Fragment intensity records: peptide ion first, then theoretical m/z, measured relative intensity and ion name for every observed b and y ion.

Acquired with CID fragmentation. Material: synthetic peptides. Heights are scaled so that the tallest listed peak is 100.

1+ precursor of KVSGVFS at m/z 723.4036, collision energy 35
228.171	5	b(2)+
253.118	8	y(2)+
315.203	9	b(3)+
352.187	1	y(3)+
372.224	5	b(4)+
409.208	1	y(4)+
471.293	98	b(5)+
496.240	11	y(5)+
595.309	8	y(6)+
618.361	100	b(6)+

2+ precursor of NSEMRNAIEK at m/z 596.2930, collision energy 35
202.082	4	b(2)+
276.155	17	y(2)+
331.125	6	b(3)+
389.239	10	y(3)+
402.177	8	b(7)++
431.234	21	y(7)++
458.719	4	b(8)++
460.277	4	y(4)+
495.755	10	y(8)++
523.240	8	b(9)++
539.271	21	y(9)++
574.320	19	y(5)+
618.266	6	b(5)+
730.421	8	y(6)+
732.309	6	b(6)+
803.346	25	b(7)+
861.461	17	y(7)+
916.431	100	b(8)+
990.504	6	y(8)+
1045.473	79	b(9)+

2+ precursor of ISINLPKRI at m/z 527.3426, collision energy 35
201.123	6	b(2)+
288.203	5	y(2)+
314.207	1	b(3)+
370.742	14	y(6)++
383.745	1	b(7)++
416.298	2	y(3)+
427.285	27	y(7)++
428.250	11	b(4)+
461.795	38	b(8)++
470.801	100	y(8)++
513.351	53	y(4)+
541.334	4	b(5)+
626.435	15	y(5)+
638.387	1	b(6)+
740.478	20	y(6)+
853.562	6	y(7)+
922.583	15	b(8)+
940.594	2	y(8)+

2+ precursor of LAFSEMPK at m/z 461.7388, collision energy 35
185.128	26	b(2)+
244.166	5	y(2)+
332.197	5	b(3)+
369.678	12	y(6)++
375.206	4	y(3)+
419.229	2	b(4)+
504.249	4	y(4)+
548.271	2	b(5)+
591.281	16	y(5)+
679.312	5	b(6)+
738.349	100	y(6)+
809.386	8	y(7)+